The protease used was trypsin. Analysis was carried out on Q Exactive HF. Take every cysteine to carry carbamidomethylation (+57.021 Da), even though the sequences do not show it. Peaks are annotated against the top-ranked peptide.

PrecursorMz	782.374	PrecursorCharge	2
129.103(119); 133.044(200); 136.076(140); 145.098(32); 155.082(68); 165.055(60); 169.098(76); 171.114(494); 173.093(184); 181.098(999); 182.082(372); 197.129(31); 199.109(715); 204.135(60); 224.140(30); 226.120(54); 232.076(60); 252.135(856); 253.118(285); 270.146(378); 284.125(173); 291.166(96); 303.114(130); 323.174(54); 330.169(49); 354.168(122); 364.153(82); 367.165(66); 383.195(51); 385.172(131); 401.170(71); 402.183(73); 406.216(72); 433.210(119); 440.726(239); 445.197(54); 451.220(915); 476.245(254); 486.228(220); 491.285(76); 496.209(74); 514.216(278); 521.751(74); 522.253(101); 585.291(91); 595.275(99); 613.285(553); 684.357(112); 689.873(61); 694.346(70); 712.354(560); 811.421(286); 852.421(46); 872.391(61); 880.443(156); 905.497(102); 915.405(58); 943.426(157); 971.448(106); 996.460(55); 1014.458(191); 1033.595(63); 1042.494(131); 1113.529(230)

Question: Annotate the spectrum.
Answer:
y1	182.082
y2	253.118
y3	354.168
y4	451.220
y5	522.253
b2	197.129
b4	383.195
b6	613.285
b7	712.354
b8	811.421
b9	971.448
b10	1042.494
b11	1113.529
y4-18	433.210
b6-18	595.275
b7-18	694.346
a6	585.291
a7	684.357
int(APT-18)	252.135
int(APT)	270.146
int(PAD)	284.125
int(CAA)	303.114
int(TEV)	330.169
int(PADT)	385.172
int(VCAA)	402.183
int(DTEV)	445.197
int(PADTE)	514.216
Imm-C(cam)	133.044
Imm-Y	136.076

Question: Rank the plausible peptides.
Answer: {"VPADTEVVCAAPTAY": "very high"}